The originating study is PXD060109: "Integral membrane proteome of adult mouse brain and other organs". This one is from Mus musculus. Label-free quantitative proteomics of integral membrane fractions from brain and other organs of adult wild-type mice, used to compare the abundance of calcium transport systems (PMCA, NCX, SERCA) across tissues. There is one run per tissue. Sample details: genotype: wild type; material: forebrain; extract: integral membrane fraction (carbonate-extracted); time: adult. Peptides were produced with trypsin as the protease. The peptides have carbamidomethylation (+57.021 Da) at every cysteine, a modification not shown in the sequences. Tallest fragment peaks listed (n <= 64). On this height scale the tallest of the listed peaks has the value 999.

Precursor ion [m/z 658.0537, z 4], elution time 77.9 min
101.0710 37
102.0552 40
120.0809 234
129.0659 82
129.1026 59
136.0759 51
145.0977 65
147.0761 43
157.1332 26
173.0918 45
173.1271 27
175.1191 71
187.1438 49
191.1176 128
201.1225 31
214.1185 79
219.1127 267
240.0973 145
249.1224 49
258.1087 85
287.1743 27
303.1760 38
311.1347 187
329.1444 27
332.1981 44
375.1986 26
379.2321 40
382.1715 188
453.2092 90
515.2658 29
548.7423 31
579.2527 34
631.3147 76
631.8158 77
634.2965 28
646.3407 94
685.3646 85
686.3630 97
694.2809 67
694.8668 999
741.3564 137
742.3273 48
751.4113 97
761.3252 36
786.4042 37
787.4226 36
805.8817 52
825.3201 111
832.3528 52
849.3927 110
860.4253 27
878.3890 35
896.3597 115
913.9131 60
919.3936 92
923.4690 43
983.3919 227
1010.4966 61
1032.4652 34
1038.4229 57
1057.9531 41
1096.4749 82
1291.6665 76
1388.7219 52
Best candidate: TATLQCQESEGYPRPHYSWYR (0.90)
Theoretical neutral mass: 2628.1816 Da
Mass error: +1.6 ppm
Bond coverage: 8 of 20
Protein match: Junctional adhesion molecule C (Jam3, Q9D8B7)
Protein positions: 155-175
Residues the ladder does not order: T1-A2, T3-Q5, C6-Q7, G11-Y12, P13-Y20
Identified fragments: Q immonium 101.0710; E immonium 102.0552; Y immonium 136.0759; a2 145.0977; b2 173.0918; y1 175.1191; y9++ 631.3147; y9++ 13C 631.8158; y11++ 741.3564; y12++ 805.8817; y13++ 849.3927; y14++ 913.9131; y16++ 1057.9531
Likely interfering peptide: FALSAM(ox)DMEQR, charge 2, m/z 657.79; its peaks: b2 219.1127; y2 303.1760; b3 332.1981; y6 825.3201; y7 896.3597; y8 983.3919; y9 1096.4749